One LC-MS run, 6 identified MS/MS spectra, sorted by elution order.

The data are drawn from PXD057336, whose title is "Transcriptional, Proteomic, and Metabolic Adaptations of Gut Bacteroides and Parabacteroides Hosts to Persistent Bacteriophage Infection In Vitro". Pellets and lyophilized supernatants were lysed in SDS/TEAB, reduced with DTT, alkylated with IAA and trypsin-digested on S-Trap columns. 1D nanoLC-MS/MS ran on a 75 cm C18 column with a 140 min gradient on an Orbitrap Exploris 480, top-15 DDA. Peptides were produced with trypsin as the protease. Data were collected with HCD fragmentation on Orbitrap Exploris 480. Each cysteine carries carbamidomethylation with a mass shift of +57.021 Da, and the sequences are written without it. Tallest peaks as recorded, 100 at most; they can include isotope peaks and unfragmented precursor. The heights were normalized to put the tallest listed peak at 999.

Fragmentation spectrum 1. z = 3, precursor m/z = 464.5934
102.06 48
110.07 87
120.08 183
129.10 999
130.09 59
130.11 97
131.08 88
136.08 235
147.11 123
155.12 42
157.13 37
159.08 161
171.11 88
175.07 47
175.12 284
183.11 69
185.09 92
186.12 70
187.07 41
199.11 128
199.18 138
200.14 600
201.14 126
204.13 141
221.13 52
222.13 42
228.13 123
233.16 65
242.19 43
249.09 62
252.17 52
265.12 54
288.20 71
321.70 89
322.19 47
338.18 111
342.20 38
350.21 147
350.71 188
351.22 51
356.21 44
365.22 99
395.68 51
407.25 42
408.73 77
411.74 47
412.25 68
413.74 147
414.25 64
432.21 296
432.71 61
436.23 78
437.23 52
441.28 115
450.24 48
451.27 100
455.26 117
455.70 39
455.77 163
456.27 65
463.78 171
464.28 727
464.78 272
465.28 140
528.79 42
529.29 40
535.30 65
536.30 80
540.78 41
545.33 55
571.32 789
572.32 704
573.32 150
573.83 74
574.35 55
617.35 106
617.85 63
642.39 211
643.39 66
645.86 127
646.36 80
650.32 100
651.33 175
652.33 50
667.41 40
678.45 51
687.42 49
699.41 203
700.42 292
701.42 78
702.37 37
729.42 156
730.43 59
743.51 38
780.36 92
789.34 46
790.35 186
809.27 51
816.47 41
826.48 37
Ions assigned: y1-H2O 129.10; y1-NH3 130.09; y1-H2O M+1 130.11; a2 131.08; imm. Y 136.08; y1 147.11; b2 159.08; y2-H2O 186.12; y2 204.13; y8²⁺ 407.25; y10²⁺ 545.33; y11²⁺ 573.83; y12²⁺ 617.35; y12²⁺ M+1 617.85; y13²⁺ 645.86; y13²⁺ M+1 646.36; b7 650.32
Suggested sequence: TGSGYIARPTAIGK - 90%

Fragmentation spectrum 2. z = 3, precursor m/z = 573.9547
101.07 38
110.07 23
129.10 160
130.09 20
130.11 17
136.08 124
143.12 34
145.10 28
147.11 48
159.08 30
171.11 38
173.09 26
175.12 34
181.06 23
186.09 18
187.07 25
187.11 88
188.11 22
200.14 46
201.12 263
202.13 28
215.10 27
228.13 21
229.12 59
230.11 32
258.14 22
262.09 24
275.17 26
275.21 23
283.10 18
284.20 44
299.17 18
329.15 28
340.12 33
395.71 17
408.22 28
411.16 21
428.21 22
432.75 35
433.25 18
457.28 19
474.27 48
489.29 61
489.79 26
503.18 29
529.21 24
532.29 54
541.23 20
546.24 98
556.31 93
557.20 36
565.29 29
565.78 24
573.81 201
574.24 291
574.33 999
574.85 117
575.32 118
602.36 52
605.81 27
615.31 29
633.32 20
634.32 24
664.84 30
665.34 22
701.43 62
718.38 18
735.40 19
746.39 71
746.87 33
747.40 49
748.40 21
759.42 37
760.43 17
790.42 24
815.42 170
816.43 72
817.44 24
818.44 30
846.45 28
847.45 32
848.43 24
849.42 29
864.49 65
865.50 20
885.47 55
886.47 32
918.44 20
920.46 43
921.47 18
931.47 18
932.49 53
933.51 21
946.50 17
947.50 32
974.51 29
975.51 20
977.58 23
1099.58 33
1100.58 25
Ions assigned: imm. Q 101.07; y1-H2O 129.10; y1-NH3 130.09; y1-H2O M+1 130.11; imm. Y 136.08; y1 147.11; y3-NH3²⁺ 187.11; a2 201.12; a2 M+1 202.13; b2 229.12; y2 275.21; internal AEQ 329.15; y7²⁺ 408.22; internal PAEQD 541.23; y11-NH3²⁺ 605.81; y12²⁺ 664.84; y12²⁺ M+1 665.34; y6 718.38; y7 815.42; y7 M+1 816.43; y7 M+2 817.44; y10 1099.58; y10 M+1 1100.58
Suggested sequence: DIYTQGNIPAEQDKK - 99%
Likely interfering peptide: GILYVKPTTR, charge 2, m/z 574.35; its peaks: b2 171.11; y1 175.12; b3 284.20; y4 474.27; y5 602.36; y6 701.43; y7 864.49; y8 977.58

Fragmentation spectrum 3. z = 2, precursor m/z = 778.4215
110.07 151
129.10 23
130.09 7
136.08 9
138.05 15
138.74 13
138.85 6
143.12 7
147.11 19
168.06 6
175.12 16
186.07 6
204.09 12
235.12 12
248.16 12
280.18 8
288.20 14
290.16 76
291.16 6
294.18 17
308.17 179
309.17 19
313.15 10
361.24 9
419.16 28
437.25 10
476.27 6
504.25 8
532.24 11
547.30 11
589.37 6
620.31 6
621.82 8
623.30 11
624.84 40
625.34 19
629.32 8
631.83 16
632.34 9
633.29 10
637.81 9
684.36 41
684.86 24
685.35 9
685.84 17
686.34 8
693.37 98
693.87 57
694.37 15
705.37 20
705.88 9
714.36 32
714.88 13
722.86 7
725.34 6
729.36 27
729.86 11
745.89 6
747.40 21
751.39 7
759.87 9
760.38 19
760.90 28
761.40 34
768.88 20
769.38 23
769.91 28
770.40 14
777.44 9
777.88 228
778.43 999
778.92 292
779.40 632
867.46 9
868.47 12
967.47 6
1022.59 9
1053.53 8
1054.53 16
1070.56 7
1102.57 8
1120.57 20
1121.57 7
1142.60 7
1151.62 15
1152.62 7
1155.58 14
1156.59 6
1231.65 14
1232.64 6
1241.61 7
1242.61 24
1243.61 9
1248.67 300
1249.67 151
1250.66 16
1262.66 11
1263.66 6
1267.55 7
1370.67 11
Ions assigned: imm. H 110.07; y1-H2O 129.10; y1-NH3 130.09; imm. Y 136.08; a2 143.12; y1 147.11; internal HP 235.12; a3 280.18; b3-H2O 290.16; y2 294.18; b3 308.17; b3 M+1 309.17; y5 589.37; y10²⁺ 624.84; y10²⁺ M+1 625.34; b11²⁺ 631.83; y11-H2O²⁺ 684.36; y11-H2O²⁺ M+1 684.86; y11²⁺ 693.37; y11²⁺ M+1 693.87; y11²⁺ M+2 694.37; b12²⁺ 705.37; prec-NH3²⁺ 769.91; b8 967.47; y9 1151.62; y9 M+1 1152.62; y10-NH3 1231.65; y10-NH3 M+1 1232.64; y10 1248.67; y10 M+1 1249.67; b11 1262.66; b11 M+1 1263.66
Suggested sequence: GIHPENYRPVVFK - 99%

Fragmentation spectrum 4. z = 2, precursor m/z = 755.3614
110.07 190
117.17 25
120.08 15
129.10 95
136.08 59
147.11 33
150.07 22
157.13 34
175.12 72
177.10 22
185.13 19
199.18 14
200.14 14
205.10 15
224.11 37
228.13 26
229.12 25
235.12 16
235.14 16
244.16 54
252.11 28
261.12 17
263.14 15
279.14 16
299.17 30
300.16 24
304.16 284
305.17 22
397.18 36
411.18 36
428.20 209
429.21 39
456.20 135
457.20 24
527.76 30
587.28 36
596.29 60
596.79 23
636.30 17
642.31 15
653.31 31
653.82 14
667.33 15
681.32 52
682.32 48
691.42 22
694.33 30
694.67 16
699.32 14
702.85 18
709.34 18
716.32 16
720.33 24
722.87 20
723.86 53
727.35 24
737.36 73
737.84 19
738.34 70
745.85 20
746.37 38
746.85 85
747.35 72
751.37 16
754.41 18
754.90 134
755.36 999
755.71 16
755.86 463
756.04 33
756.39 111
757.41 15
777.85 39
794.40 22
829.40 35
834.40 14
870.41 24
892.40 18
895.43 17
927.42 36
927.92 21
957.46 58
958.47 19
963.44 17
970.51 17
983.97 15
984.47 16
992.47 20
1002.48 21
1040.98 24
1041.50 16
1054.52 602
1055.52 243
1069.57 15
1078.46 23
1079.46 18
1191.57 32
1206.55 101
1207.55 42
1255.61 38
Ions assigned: imm. H 110.07; imm. F 120.08; imm. Y 136.08; y1 175.12; a2 177.10; b2 205.10; internal NH-CO 224.11; internal HP 235.12; internal YV-CO 235.14; internal NH 252.11; internal PY 261.12; internal YV 263.14; y2 304.16; y2 M+1 305.17; a4 428.20; a4 M+1 429.21; b4 456.20; b4 M+1 457.20; y8²⁺ 527.76; y9-H2O²⁺ 587.28; y9²⁺ 596.29; y9²⁺ M+1 596.79; y10²⁺ 653.31; y5 681.32; b6 716.32; prec-NH3²⁺ 746.85; prec-NH3²⁺ M+1 747.35; internal PYIYVD 751.37; prec²⁺ 755.36; prec²⁺ M+1 755.86; y6 794.40; b7 829.40; y7 957.46; y7 M+1 958.47; b8 992.47; y8 1054.52; y8 M+1 1055.52; y9 1191.57; b10 1206.55; b10 M+1 1207.55
Suggested sequence: GFNHPYIYVDER - 99%

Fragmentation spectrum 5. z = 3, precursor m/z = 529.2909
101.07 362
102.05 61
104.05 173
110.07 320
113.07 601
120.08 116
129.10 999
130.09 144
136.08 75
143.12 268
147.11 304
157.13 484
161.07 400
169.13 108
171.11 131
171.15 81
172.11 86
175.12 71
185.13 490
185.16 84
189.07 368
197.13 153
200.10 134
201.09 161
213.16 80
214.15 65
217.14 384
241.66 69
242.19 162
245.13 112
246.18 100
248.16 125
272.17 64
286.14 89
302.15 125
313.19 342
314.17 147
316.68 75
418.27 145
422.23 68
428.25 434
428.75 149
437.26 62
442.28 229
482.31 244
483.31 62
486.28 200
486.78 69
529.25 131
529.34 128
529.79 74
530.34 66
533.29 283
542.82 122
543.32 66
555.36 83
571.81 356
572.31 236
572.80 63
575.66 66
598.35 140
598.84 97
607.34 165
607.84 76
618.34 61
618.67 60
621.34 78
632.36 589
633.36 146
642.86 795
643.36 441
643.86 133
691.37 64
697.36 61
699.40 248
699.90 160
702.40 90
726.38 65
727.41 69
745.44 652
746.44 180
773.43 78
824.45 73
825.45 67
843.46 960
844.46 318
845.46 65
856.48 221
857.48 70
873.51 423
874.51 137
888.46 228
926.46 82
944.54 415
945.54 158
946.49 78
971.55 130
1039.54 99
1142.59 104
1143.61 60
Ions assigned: imm. E 102.05; imm. M 104.05; y1-H2O 129.10; y1-NH3 130.09; y1 147.11; a2 161.07; b2 189.07; y2 246.18; b3 302.15; internal IAE 314.17; y6²⁺ 316.68; y8²⁺ 422.23; y9²⁺ 486.28; y9²⁺ M+1 486.78; y10²⁺ 542.82; y10²⁺ M+1 543.32; y11²⁺ 607.34; y11²⁺ M+1 607.84; y6 632.36; y6 M+1 633.36; y12²⁺ 642.86; y12²⁺ M+1 643.36; y12²⁺ M+2 643.86; y13²⁺ 699.40; y13²⁺ M+1 699.90; b7-NH3 726.38; y8 843.46; y8 M+1 844.46; y8 M+2 845.46; y9 971.55
Suggested sequence: GMIAEIKPNGTDIVK - 99%
Likely interfering peptide: IAQIVDGLTK, charge 2, m/z 529.31; its peaks: b2 185.13; y2 248.16; b3 313.19; y4 418.27; y5 533.29; y7 745.44; y8 873.51; y9 944.54

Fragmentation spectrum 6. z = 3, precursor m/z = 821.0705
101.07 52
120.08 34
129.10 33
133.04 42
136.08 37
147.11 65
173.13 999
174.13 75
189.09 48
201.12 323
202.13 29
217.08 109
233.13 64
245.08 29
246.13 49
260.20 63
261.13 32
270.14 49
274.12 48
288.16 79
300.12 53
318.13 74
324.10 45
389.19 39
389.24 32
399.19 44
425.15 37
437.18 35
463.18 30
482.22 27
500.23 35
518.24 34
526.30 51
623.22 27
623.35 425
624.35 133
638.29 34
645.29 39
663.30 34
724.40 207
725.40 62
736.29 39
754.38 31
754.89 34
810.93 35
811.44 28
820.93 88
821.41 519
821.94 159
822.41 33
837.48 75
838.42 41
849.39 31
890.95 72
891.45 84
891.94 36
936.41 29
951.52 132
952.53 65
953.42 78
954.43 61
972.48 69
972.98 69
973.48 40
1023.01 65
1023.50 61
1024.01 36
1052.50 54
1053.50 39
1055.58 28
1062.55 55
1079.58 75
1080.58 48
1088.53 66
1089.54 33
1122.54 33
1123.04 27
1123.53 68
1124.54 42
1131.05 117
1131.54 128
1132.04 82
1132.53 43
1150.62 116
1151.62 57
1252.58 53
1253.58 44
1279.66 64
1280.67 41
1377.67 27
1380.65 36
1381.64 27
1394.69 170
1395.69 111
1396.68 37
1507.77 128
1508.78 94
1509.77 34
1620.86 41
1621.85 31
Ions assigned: imm. Q 101.07; y1-H2O 129.10; imm. C(cam) 133.04; imm. Y 136.08; y1 147.11; a2 173.13; a2 M+1 174.13; internal SE-CO 189.09; b2 201.12; b2 M+1 202.13; internal SE 217.08; internal DE 245.08; internal CI-CO 246.13; y2 260.20; b3-H2O 270.14; internal CI 274.12; b3 288.16; internal SET-H2O 300.12; internal SET 318.13; internal YC 324.10; y3 389.24; b4-H2O 399.19; internal TYC 425.15; internal YCI 437.18; b5-H2O 500.23; b5 518.24; y4 526.30; y5 623.35; y5 M+1 624.35; b6-H2O 663.30; y6 724.40; y6 M+1 725.40; y13²⁺ 754.38; y13²⁺ M+1 754.89; y14²⁺ 810.93; y14²⁺ M+1 811.44; y7 837.48; y15²⁺ 890.95; y15²⁺ M+1 891.45; y15²⁺ M+2 891.94; b8-H2O 936.41; y8 951.52; y8 M+1 952.53; y16²⁺ 972.48; y16²⁺ M+1 972.98; y16²⁺ M+2 973.48; y17²⁺ 1023.01; y17²⁺ M+1 1023.50; y17²⁺ M+2 1024.01; y9-NH3 1062.55; y9 1079.58; y9 M+1 1080.58; y19²⁺ 1131.05; y19²⁺ M+1 1131.54; y19²⁺ M+2 1132.04; y19²⁺ M+3 1132.53; y10 1150.62; y10 M+1 1151.62; y11 1279.66; y11 M+1 1280.67; y12-NH3 1377.67; y12 1394.69; y12 M+1 1395.69; y13 1507.77; y13 M+1 1508.78; y13 M+2 1509.77; y14 1620.86; y14 M+1 1621.85
Suggested sequence: SLSETYCIIDEAQNLTPHEIK - 99%